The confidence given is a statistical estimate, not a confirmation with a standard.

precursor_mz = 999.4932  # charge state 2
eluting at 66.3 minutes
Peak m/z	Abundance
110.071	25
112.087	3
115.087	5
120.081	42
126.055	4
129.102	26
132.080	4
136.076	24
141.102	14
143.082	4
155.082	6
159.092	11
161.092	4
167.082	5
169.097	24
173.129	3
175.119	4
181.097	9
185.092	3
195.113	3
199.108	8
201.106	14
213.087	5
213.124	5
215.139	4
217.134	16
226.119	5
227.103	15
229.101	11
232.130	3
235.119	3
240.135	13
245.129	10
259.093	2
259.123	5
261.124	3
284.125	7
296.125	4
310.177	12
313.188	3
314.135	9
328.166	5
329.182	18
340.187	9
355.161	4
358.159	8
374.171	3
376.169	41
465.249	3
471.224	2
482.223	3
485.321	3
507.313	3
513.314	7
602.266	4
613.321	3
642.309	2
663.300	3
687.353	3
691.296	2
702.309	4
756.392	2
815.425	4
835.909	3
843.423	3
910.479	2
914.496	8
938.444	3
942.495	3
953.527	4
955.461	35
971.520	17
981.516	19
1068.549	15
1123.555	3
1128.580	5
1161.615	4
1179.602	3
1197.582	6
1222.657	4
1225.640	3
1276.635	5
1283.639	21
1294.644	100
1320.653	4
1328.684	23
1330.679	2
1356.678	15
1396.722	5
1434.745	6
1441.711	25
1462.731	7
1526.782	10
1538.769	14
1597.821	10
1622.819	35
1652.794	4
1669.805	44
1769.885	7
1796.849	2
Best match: MPFPELPRPYGAPTDPAAA [90%]
Chemical formula: C92H136N22O26S
Calculated mass: 1996.9717 Da
Error: +0.1 ppm
Share of listed intensity explained: 39%
Bonds covered: 8 of 18
Source protein: MAPK-interacting and spindle-stabilizing protein-like (MAPK1IP1L, Q8NDC0)
Residues: 121-139
Residues the ladder does not order: M1-P2, P4-E5, P7-A12, P13-D15
Annotated peaks:
* 1669.805 = b15
* 120.081 = imm(F)
* 376.169 = b3
* 1622.819 = y16
* 136.076 = imm(Y)
* 1328.684 = a12
* 1283.639 = y13
* 329.182 = y4
* 1356.678 = b12
* 201.106 = a2
* 240.135 = int(PAA)
* 229.101 = b2
* 314.135 = int(PTD)
* 340.187 = int(PEL)
* 358.159 = b3-H2O
* 284.125 = int(DPA)
* 1769.885 = y17
* 1396.722 = y14
* 226.119 = int(GAP)
* 161.092 = y2
* 355.161 = int(DPAA)
* 602.266 = b5
* 296.125 = int(PTD-H2O)
* 143.082 = y2-H2O
* 482.223 = int(PTDPA)
* 112.087 = imm(R-NH3)
* 374.171 = int(FPE)
* 232.130 = y3
* 471.224 = int(PFPE)
* 642.309 = y7

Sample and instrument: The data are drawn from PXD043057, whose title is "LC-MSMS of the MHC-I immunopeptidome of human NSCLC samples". The sample material stems from Homo sapiens. Experimental condition: material: lung tumor tissue; clinical group: non-small cell lung carcinoma; extract: MHC class I immunoprecipitation (W6/32), eluted peptides. Keep in mind that nobody digested this sample with a protease before measuring it. Analysis was carried out on orbitrap.